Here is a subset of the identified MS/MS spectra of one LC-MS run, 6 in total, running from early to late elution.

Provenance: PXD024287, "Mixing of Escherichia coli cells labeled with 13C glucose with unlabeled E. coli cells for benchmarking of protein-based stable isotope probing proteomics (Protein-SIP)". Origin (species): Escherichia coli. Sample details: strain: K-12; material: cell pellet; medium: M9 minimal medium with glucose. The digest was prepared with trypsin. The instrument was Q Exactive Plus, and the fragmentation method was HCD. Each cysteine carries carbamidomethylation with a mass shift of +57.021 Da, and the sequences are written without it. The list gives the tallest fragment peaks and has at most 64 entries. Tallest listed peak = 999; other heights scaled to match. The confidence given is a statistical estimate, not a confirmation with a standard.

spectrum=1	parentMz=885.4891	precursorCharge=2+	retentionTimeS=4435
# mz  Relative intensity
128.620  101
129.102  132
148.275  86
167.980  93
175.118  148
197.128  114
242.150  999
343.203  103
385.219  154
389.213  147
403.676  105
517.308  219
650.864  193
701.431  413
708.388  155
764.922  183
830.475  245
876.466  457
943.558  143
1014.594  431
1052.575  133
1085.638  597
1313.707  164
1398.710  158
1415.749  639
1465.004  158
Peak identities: y3+ +NQK = 389.21 | y4+ +K = 517.31 | y6+ +AL = 701.43 | y7+ +E = 830.48 | y8+ +I = 943.56 | y9+ +A = 1014.59 | y10+ +A = 1085.64 | y12++ +SQ = 650.86 | y13+ +D = 1415.75 | y14++ +I = 764.92 | b3+ +GAL = 242.15 | y1-H2O+ = 129.10 | y13-NH3+ = 1398.71
Potential peptides: {"GALIDSQAAIEALKNQK": "high"}
Formula: C76H132N22O26
Bonds covered: 10 of 16
Taxon: Escherichia coli

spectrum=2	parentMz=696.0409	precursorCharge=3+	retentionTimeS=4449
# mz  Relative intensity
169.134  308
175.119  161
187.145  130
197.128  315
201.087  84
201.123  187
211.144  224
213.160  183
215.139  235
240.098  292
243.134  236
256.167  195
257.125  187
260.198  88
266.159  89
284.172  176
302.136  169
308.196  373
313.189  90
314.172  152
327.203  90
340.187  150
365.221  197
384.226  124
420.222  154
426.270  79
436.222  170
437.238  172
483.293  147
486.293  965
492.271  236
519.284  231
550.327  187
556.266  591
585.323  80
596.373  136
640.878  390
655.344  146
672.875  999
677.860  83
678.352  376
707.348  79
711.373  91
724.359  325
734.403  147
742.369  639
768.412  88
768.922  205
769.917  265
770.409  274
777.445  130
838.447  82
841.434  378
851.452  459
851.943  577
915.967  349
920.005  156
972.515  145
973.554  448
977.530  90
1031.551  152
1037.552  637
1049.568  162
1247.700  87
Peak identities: y1+ +R = 175.12 | y4+ +PHM(ox) = 556.27 | y5+ +V = 655.34 | y7+ +VS = 841.43 | y9+ +PV = 1037.55 | y9++ = 519.28 | y11+ +PL = 1247.70 | y12++ +P = 672.88 | b2+ +QQ = 257.13 | b7+ = 742.37 | b10+ +PPL = 1049.57 | y4-CH4SO+ = 492.27 | y9-CH4SO+ = 973.55 | y12-CH4SO++ = 640.88 | b2-NH3+ = 240.10 | b7-H2O+ = 724.36 | b10-H2O+ = 1031.55 | int. TEA = 302.14 | int. PPL = 308.20
Potential peptides: {"QQLTEAAPPLPVVSVPHM(ox)R": "fairly high"}
Formula: C92H152N26O27S
Bonds covered: 8 of 18
Taxon: Escherichia coli

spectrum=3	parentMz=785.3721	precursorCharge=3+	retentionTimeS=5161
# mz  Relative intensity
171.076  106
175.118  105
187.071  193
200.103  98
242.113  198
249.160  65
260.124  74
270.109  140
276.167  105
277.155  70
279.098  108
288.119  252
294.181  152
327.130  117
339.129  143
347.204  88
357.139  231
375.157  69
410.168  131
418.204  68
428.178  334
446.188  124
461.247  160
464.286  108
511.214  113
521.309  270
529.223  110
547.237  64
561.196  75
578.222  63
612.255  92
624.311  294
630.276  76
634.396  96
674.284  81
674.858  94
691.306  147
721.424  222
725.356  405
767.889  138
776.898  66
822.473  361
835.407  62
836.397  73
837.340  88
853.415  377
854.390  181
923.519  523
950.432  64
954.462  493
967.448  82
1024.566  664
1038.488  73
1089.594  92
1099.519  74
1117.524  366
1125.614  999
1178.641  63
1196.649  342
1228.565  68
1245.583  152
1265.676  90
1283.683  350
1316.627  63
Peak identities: y1+ +R = 175.12 | y2+ +T = 276.17 | y3+ +A = 347.20 | y4+ +N = 461.25 | y5+ +Y = 624.31 | y6+ +T = 725.36 | y7+ +Q = 853.42 | y8+ +T = 954.46 | y9+ +Y = 1117.52 | y10+ +Q = 1245.58 | y11+ +A = 1316.63 | b2+ +YD = 279.10 | b5+ +ANN = 578.22 | b6+ +I = 691.31 | b8+ +YL = 967.45 | b9+ +A = 1038.49 | y7-H2O+ = 835.41 | y7-NH3+ = 836.40 | y7-H2O++ = 418.20 | y9-H2O+ = 1099.52 | y10-NH3+ = 1228.57 | b5-NH3+ = 561.20 | b6-NH3+ = 674.28 | b7-NH3+ = 837.34 | b8-NH3+ = 950.43
Potential peptides: {"YDANNIYLAAQYTQTYNATR": "high"}
Formula: C104H152N28O35
Bonds covered: 15 of 19
Taxon: Escherichia coli
Another precursor seems to contribute: DATSATTTTSLGGLFK (2+, m/z 785.90): b2+ = 187.07 | b3+ = 288.12 | y2+ = 294.18 | b5+ = 446.19 | y4+ = 464.29 | y5+ = 521.31 | b6+ = 547.24 | y6+ = 634.40 | y7+ = 721.42 | y8+ = 822.47 | y9+ = 923.52 | y10+ = 1024.57 | y11+ = 1125.61 | y12+ = 1196.65 | y13+ = 1283.68

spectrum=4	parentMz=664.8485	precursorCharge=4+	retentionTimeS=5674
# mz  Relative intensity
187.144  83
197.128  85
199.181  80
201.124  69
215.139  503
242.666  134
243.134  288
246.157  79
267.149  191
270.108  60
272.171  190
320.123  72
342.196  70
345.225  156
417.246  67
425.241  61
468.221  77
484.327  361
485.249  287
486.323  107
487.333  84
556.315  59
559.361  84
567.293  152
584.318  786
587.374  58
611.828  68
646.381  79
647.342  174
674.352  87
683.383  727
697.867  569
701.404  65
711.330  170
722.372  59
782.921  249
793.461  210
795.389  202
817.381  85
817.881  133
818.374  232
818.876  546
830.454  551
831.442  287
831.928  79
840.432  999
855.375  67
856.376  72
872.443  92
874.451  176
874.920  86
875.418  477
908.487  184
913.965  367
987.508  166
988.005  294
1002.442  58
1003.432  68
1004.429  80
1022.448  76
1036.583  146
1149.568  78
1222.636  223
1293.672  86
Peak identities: y2+ +AR = 246.16 | y3+ +V = 345.23 | y5+ +TL = 559.36 | y6+ +S = 646.38 | y7+ +F = 793.46 | y8+ +D = 908.49 | y9+ +K = 1036.58 | y11+ +GE = 1222.64 | y11++ = 611.83 | y12+ +A = 1293.67 | y12++ = 647.34 | y13++ +T = 697.87 | y15++ +GI = 782.92 | y16++ +D = 840.43 | y17++ +F = 913.97 | y18++ +F = 987.51 | b5+ = 485.25 | b6+ +V = 584.32 | b7+ +V = 683.38 | b7++ = 342.20 | b8+ +F = 830.45 | b11+ +FDG = 1149.57 | y16-H2O++ = 831.44 | y16-NH3++ = 831.93 | b5-NH3+ = 468.22 | b6-NH3+ = 567.29 | a3+ = 272.17 | int. IT-CO = 187.14 | int. IT-H2O = 197.13 | int. IT = 215.14 | int. FDG = 320.12 | y18++ iso1 = 988.01
Potential peptides: {"KGNANVVFFDGITAGEKDFSTLVAR": "high"}
Formula: C119H186N32O37
Bonds covered: 17 of 24

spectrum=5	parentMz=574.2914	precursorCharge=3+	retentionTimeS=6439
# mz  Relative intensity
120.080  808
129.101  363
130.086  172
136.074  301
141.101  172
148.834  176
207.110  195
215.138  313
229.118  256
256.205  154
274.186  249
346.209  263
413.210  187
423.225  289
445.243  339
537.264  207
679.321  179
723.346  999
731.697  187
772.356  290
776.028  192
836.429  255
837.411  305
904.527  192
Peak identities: y3+ +FEK = 423.23 | y4+ +N = 537.26 | y5+ +W = 723.35 | y6+ +L = 836.43 | b4+ = 445.24 | b7+ +PDD = 772.36 | y1-H2O+ = 129.10 | y1-NH3+ = 130.09 | a2+ = 141.10 | int. DI = 229.12 | Imm-F = 120.08 | Imm-Y = 136.07
Potential peptides: {"APLYPDDILWNFEK": "fairly high"}
Formula: C83H117N17O23
Bonds covered: 6 of 13
Taxon: Escherichia coli

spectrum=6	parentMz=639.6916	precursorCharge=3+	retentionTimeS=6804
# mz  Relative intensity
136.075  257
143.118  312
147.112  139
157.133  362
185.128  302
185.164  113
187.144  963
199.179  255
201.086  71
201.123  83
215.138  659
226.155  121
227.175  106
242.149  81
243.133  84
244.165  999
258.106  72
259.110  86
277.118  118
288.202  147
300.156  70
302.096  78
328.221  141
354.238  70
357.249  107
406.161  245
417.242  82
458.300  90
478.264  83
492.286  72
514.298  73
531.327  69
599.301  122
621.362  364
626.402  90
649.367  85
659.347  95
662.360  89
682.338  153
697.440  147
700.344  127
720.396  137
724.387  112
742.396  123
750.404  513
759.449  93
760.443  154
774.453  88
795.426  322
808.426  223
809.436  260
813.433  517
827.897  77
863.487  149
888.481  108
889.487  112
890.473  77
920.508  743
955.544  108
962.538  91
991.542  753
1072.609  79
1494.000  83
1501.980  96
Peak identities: y1+ +K = 147.11 | y2+ +P = 244.17 | y3+ +L = 357.25 | y4+ +T = 458.30 | y5+ +Y = 621.36 | y6+ +E = 750.40 | y7+ +L = 863.49 | y8+ +G = 920.51 | y9+ +A = 991.54 | y15++ = 795.43 | b2+ +TL = 215.14 | b3+ +I = 328.22 | b7+ = 742.40 | b8+ +A = 813.43 | y2-H2O+ = 226.16 | b7-H2O+ = 724.39 | a2+ = 187.14 | int. AI-CO = 157.13 | int. AI = 185.13 | int. LI-CO = 199.18 | int. LI = 227.18 | int. IAG = 242.15 | int. LE = 243.13 | int. DAA = 258.11 | int. GLE = 300.16 | int. DDA = 302.10 | Imm-Y = 136.08
Potential peptides: {"TLILDDAAIAGLEYTLPK": "high"}
Formula: C88H145N19O28
Bonds covered: 13 of 17
Taxon: Escherichia coli